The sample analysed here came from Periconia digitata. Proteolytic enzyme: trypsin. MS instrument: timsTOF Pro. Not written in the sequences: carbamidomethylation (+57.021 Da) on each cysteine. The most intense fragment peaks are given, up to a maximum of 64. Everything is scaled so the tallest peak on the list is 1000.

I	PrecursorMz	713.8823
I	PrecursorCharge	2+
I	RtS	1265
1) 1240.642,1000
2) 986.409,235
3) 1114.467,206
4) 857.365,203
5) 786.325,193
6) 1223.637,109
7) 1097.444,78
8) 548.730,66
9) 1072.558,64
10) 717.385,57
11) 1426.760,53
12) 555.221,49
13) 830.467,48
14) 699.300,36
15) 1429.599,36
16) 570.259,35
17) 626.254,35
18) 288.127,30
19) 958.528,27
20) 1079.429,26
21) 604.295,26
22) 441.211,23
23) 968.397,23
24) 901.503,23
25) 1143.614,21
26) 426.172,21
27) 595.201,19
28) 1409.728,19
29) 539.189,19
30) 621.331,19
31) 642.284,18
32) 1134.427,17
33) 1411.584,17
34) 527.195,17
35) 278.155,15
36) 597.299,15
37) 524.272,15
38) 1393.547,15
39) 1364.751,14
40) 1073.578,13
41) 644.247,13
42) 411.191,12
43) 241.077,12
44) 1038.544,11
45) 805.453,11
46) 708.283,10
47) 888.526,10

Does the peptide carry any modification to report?
No, there is none to report.

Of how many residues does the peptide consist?
14 amino acid residues.

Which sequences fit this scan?
SVPANGALIESNVR (99%)

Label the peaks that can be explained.
597.30 b7; 604.30 y5; 717.39 y6; 805.45 b9-H2O; 830.47 y7; 901.50 y8; 958.53 y9; 1072.56 y10; 1143.61 y11; 1223.64 y12-NH3; 1240.64 y12; 1426.76 precursor

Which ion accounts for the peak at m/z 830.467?
mz=830.467; ion=y7; description=the last 7 residues (LIESNVR), charge 1+

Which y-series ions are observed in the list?
y5, y6, y7, y8, y9, y10, y11 and y12.

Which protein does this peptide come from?
Carbohydrate kinase PfkB domain-containing protein (PDIGIT_LOCUS8392, A0A9W4UIH5), residues 324 to 337.

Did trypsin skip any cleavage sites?
Zero.